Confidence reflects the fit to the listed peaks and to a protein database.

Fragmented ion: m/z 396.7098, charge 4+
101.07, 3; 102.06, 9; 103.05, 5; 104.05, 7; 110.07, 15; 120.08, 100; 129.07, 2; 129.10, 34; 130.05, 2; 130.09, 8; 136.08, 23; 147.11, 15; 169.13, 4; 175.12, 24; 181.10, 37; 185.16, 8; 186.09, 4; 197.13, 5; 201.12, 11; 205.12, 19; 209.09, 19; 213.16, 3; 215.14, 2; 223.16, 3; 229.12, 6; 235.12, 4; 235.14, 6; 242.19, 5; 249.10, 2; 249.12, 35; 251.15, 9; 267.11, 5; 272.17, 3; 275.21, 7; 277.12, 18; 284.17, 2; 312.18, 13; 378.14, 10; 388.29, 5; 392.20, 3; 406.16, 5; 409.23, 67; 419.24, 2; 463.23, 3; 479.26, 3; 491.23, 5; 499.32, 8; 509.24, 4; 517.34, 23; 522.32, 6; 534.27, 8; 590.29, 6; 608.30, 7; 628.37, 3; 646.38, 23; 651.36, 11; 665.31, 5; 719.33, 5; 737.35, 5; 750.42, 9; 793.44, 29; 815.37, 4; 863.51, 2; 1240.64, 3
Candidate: EPVEEHIVELPHR
ID confidence: 0.99
Mods: none | Mass error: -0.2 ppm | Intensity explained: 28% | Bonds covered: 7 of 12 | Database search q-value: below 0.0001 | From protein: Catabolite control protein A (ccpA, P25144) | Position in protein: 313-325 | Observed mass: 1582.810 Da | Stretches of unproven order: E1-H6
What each peak is: 409.23 -> y_3, 175.12 -> y_1, 209.09 -> b_2-H2O, 205.12 -> y_3^2, 110.07 -> immonium H, 312.18 -> y_2, 651.36 -> y_5, 750.42 -> y_6, 102.06 -> a_1, 522.32 -> y_4, 509.24 -> EEHI internal, 479.26 -> EHIV internal, 1240.64 -> y_10-H2O, 392.20 -> parent-H2O^4, 863.51 -> y_7

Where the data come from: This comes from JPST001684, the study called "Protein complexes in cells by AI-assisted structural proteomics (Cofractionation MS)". The sample was taken from Bacillus subtilis subsp. subtilis str. 168. The protein sample was treated with trypsin for digestion. Instrument used: Q Exactive.